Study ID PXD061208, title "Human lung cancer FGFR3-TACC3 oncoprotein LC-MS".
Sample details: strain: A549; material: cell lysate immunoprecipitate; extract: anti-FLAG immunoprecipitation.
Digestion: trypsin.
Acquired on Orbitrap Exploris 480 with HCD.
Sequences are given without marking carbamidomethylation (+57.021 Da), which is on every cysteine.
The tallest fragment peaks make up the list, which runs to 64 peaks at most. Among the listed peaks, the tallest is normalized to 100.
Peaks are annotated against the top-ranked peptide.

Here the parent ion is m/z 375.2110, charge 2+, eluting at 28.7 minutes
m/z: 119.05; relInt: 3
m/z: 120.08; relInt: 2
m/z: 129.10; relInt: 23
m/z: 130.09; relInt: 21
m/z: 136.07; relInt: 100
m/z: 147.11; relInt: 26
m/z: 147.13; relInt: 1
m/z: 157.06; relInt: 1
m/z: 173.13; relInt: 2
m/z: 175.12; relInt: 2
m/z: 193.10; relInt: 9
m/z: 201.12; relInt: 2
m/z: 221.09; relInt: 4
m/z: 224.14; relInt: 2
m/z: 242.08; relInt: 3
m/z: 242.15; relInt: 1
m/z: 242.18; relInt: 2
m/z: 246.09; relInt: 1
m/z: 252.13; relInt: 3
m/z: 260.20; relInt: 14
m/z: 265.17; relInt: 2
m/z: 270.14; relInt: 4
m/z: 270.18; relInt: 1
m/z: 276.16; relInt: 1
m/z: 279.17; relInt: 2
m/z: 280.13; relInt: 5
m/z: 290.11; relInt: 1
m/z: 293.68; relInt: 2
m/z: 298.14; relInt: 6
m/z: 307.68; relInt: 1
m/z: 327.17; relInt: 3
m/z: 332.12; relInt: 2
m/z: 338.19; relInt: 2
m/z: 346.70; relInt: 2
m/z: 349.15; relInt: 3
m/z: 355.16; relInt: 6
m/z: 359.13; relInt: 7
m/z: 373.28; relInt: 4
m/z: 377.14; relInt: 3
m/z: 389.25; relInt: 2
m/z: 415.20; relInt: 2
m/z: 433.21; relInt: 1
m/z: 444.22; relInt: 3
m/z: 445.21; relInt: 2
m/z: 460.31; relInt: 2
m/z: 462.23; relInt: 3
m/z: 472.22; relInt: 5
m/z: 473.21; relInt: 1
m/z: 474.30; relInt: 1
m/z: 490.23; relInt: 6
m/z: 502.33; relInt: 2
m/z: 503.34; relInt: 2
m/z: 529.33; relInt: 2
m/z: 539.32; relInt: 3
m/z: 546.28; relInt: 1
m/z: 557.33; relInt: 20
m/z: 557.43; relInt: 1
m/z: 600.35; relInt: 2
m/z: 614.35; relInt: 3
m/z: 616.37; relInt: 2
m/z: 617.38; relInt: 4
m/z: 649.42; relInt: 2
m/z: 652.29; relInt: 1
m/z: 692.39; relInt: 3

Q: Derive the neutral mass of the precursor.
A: 748.407 Da; that is (m/z − 1.00728) times 2.

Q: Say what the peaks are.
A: [(147.11, "y1+"), (260.20, "y2+"), (373.28, "y3+"), (460.31, "y4+"), (529.33, "y5+"), (265.17, "y5++"), (692.39, "y6+"), (346.70, "y6++"), (221.09, "b2+"), (290.11, "b3+"), (377.14, "b4+"), (490.23, "b5+"), (129.10, "y1-H2O+"), (130.09, "y1-NH3+"), (242.18, "y2-H2O+"), (338.19, "y6-NH3++"), (359.13, "b4-H2O+"), (472.22, "b5-H2O+"), (193.10, "a2+"), (349.15, "a4+"), (462.23, "a5+"), (157.06, "internal-S(-18.01)S"), (173.13, "internal-SL-CO"), (201.12, "internal-SL"), (252.13, "internal-S(-18.01)SL-H2O"), (270.14, "internal-S(-18.01)SL"), (433.21, "internal-YS(-18.01)SL"), (136.07, "Imm-Y")]

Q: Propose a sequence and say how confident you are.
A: GYS(-18.01)SLLK
Confidence: good, 85%
Alternative assignments: GYSS(-18.01)LLK (speculative, 5%)

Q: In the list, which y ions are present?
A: y1, y2, y3, y4, y5 and y6.

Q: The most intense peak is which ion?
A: For m/z 136.07, the assignment is Imm-Y: the immonium ion of tyrosine.

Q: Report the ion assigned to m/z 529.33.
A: m/z 529.33: y5+, the last 5 residues (SSLLK), charge 1+.

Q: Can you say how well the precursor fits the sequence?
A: m/z calculated: 375.2132. Resulting error: -6.0 ppm.